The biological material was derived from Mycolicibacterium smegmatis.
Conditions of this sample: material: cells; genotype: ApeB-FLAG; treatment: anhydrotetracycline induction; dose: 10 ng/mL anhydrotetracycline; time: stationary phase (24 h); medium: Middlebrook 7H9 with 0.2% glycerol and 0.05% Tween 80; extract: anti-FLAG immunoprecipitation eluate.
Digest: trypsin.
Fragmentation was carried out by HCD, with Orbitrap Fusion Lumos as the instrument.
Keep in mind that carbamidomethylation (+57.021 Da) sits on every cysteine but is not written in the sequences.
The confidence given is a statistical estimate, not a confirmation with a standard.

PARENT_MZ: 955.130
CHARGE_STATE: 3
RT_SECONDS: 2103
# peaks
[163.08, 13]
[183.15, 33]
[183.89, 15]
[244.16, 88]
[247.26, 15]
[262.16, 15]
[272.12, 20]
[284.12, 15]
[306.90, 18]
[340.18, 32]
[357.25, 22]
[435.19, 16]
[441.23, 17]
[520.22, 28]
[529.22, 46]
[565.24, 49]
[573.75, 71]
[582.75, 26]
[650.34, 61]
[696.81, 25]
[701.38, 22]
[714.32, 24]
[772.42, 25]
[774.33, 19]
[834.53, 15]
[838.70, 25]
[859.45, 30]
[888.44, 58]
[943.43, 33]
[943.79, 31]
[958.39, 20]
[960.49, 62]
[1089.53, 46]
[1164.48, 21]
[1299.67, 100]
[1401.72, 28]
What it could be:
- QTKDDDTTSTAVEATPIETSADSAALPK (90%)
Modifications: none; Bond coverage: 10 of 27; Species: Mycolicibacterium smegmatis; Residues the ladder does not order: Q1-A11, V12-E13, A14-T15, P16-I17, D22-A25, P27-K28
Annotated peaks: y2 +PK 244.16, y3 +L 357.25, y7 701.38, y8 +A 772.42, y9 +S 859.45, y10 +T 960.49, y11 +E 1089.53, y13 +PI 1299.67, y13^2+ 650.34, b11^2+ 582.75, b13^2+ +VE 696.81, b11-18^2+ 573.75, b15-17^2+ 774.33, b18-18^2+ 943.43, int. PIE 340.18, int. TPIE 441.23